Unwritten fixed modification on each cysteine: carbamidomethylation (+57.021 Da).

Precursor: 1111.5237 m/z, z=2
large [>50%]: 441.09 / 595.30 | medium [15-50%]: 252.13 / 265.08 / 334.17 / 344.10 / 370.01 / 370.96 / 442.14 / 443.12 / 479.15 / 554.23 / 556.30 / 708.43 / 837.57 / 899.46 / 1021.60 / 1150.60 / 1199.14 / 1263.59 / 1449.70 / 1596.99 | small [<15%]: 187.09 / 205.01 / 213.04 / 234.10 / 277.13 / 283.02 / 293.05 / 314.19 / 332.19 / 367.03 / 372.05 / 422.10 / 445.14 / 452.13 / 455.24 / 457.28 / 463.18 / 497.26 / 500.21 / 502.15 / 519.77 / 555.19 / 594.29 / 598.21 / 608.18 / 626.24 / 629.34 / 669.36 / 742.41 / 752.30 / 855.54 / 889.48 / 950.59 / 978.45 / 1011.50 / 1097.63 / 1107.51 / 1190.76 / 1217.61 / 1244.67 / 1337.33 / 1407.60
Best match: EYFGEFGEIEAIELPMDPK[Label:13C(6)15N(2)]
ID confidence: 0.99
Lower-ranked matches: -
Elemental formula: C96[13C]6H148N18[15N]2O33S
Error: -2.3 ppm
Bonds covered: 12 of 18
Protein: Heterogeneous nuclear ribonucleoprotein A/B (HNRNPAB, Q99729)
Residues: 172-190
Protein's organism: Homo sapiens
Fragment annotation:
mz,ion
252.13,y2
595.30,y5
708.43,y6
837.57,y7
950.59,y8
1021.60,y9
1150.60,y10
1263.59,y11
1449.70,y13
293.05,b2
497.26,b4
626.24,b5
234.10,y2-H2O
502.15,y9-H2O 2+
422.10,b3-H2O
479.15,b4-H2O
608.18,b5-H2O
265.08,a2
598.21,a5

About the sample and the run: Sample: Homo sapiens. Enzyme: trypsin. Spectra were recorded on Orbitrap Ascend using HCD fragmentation. Fragment tolerance: 0.5 m/z.